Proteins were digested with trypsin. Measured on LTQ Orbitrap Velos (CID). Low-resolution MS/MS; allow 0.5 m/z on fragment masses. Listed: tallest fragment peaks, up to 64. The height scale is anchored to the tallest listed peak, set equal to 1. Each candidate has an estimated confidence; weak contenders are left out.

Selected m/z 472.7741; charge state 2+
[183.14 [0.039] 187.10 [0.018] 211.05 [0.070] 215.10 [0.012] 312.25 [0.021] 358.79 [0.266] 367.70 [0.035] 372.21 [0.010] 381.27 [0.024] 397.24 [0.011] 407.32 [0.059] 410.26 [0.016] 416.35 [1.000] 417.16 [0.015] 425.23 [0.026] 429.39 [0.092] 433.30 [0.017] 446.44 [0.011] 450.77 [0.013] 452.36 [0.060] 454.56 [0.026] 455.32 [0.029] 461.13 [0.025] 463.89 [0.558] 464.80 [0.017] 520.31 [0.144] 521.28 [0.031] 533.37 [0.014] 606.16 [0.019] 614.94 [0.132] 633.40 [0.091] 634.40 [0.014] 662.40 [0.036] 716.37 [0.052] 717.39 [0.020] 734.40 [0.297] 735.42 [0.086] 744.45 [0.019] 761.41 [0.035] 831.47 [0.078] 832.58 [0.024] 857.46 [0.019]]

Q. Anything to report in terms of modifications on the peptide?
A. Negative.

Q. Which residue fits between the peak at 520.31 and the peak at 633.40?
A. Difference 113.09, in line with leucine or isoleucine (L/I) (residue mass 113.08).

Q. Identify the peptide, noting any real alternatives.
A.
#1 LPTLSNTAK - high

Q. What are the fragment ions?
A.
y5	520.31
y6	633.40
y7	734.40
y7^2	367.70
y8	831.47
y8^2	416.35
b2	211.05
b3	312.25
b4	425.23
y7-18	716.37
y7-18^2	358.79
b4-18	407.32
a2	183.14
precursor-18^2	463.89
y5 M+1	521.28
y6 M+1	634.40
y7 M+1	735.42
y8 M+1	832.58

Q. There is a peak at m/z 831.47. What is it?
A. m/z 831.47 is y8: the last 8 residues (PTLSNTAK), charge 1+.

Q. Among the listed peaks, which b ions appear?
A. b2, b3 and b4.

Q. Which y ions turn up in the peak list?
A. y5, y6, y7 and y8.

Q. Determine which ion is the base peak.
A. That peak, m/z 416.35, is y8^2: the last 8 residues (PTLSNTAK), charge 2+.